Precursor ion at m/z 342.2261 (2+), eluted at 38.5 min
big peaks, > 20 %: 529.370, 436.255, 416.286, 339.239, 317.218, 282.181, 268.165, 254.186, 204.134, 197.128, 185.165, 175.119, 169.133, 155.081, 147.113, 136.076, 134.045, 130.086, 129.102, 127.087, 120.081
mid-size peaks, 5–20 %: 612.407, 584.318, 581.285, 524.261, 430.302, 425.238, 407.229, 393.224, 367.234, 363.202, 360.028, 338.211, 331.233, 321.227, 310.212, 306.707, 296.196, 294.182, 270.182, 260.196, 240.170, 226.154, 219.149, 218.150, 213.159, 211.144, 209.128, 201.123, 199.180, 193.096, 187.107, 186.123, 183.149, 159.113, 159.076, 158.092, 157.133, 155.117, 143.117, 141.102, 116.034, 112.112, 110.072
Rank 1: none found
Precursor neutral mass: 682.438 Da

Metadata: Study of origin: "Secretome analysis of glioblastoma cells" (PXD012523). The sample analysed here came from Homo sapiens. Sample details: strain: LN308 glioblastoma cell line; material: conditioned medium (secretome); medium: serum-free DMEM; extract: ethanol-precipitated proteins, tryptic digest. The enzyme used for digestion was trypsin. Instrument: Q Exactive; fragmentation: HCD.